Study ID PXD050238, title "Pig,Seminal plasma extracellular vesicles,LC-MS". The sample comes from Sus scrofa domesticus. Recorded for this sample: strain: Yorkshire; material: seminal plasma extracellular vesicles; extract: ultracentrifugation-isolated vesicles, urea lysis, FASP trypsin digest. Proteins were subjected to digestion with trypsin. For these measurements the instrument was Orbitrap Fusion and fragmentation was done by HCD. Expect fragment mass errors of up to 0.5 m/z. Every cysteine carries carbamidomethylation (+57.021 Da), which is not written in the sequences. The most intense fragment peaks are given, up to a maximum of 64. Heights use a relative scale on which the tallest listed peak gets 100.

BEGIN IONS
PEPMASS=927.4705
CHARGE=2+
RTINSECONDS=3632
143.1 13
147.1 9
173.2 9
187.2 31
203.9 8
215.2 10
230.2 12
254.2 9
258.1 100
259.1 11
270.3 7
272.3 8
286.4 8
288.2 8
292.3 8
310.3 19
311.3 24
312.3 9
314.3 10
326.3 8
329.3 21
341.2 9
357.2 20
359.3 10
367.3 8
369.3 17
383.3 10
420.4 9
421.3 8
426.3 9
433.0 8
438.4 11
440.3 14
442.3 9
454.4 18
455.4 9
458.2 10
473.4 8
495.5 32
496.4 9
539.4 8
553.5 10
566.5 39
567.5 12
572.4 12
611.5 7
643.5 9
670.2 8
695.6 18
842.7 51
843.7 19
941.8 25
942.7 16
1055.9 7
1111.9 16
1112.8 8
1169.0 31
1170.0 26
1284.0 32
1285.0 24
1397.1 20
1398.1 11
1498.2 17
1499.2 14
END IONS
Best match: ADAVTLDGGLVFEAGQYK (99%)
Formula: C83H128N20O28
Monoisotopic mass: 1852.9207 Da
Precursor error: +3.1 ppm
Share of listed intensity explained: 67%
Cleavages seen: 14 of 17
Precursor neutral mass: 1852.926 Da
Stretches of unproven order: A1-D2, G9-L10, Y17-K18
Matched peaks:
310.3  y2
438.4  y3
495.5  y4
566.5  y5
695.6  y6
842.7  y7
941.8  y8
1111.9  y10
1169.0  y11
1284.0  y12
1397.1  y13
1498.2  y14
187.2  b2
258.1  b3
357.2  b4
292.3  y2-H2O
420.4  y3-H2O
440.3  b5-H2O
553.5  b6-H2O
230.2  a3
329.3  a4
496.4  y4 13C
567.5  y5 13C
843.7  y7 13C
942.7  y8 13C
1112.8  y10 13C
1170.0  y11 13C
1285.0  y12 13C
1398.1  y13 13C
1499.2  y14 13C